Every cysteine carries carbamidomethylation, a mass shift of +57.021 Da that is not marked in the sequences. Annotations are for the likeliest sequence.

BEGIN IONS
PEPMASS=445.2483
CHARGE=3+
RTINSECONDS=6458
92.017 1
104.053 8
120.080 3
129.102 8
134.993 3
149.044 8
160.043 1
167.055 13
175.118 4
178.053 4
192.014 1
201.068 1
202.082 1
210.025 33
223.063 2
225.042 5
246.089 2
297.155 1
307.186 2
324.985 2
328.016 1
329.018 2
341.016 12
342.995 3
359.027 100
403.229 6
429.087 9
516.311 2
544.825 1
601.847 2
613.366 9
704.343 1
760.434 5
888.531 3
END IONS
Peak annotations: 175.118: y1 | 403.229: y3 | 516.311: y4 | 613.366: y5 | 307.186: y5 2+ | 760.434: y6 | 888.531: y7 | 544.825: y9 2+ | 601.847: y10 2+ | 246.089: b2 | 704.343: b6-NH3 | 104.053: M immonium | 120.080: F immonium
Assignment: MNSIKFPILDR (0.99)
Modifications: none | Calculated mass: 1332.7224 Da | Error: +0.5 ppm | Intensity explained: 18% | Backbone bonds with an ion: 8 of 10 | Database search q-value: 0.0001 | Source protein: NAD(P)H-quinone oxidoreductase subunit K, chloroplastic (ndhK, P56756) | Position in protein: 1-11

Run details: The biological source of the sample is Arabidopsis thaliana. Proteins were proteolysed with trypsin. Measured on Q Exactive.